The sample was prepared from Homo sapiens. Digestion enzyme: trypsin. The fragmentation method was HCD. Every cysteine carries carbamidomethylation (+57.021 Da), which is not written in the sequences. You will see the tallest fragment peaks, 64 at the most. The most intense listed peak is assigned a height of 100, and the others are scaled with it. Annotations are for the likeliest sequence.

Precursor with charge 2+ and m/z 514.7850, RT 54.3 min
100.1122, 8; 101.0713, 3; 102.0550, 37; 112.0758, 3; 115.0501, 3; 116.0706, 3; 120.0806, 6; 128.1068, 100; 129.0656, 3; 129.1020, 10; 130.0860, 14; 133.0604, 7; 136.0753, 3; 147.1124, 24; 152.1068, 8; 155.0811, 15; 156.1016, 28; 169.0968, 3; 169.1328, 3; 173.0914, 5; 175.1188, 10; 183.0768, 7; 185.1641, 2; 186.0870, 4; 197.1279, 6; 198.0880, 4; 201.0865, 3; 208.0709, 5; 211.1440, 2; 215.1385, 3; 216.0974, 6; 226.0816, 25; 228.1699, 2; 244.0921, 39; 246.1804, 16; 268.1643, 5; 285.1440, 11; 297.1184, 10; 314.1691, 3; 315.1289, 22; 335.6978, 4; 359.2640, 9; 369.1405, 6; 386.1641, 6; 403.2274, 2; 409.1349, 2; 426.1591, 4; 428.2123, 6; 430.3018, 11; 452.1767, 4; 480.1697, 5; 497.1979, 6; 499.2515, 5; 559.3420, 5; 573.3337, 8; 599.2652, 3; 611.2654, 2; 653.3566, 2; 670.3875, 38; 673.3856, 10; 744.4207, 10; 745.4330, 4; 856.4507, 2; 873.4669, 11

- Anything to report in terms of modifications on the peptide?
  Yes, it has acetylation on the N-terminus.

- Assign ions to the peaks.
  147.11 is y1 +K | 246.18 is y2 +V | 359.26 is y3 +L | 430.30 is y4 +A | 559.34 is y5 +E | 673.39 is y6 +N | 744.42 is y7 +A | 873.47 is y8 +E | 156.10 is b1 +(+42.01)-I | 285.14 is b2 +E | 599.27 is b5 +ANE | 129.10 is y1-H2O | 130.09 is y1-NH3 | 228.17 is y2-H2O | 128.11 is a1 | 297.12 is int. EAN-H2O | 314.17 is int. EAL | 315.13 is int. EAN | 386.16 is int. ANEA | 428.21 is int. NEAL | 102.06 is imm. E

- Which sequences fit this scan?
  (+42.01)-IEANEALVK
Chance of being right: 99%

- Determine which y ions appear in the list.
  y1, y2, y3, y4, y5, y6, y7 and y8.

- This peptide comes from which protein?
  ATP synthase F(1) complex subunit delta, mitochondrial (ATP5F1D, P30049), residues 157 to 165.

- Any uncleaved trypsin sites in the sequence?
  No, none.

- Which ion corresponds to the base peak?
  m/z 128.1068: a1, the first residue (I), charge 1+, minus CO.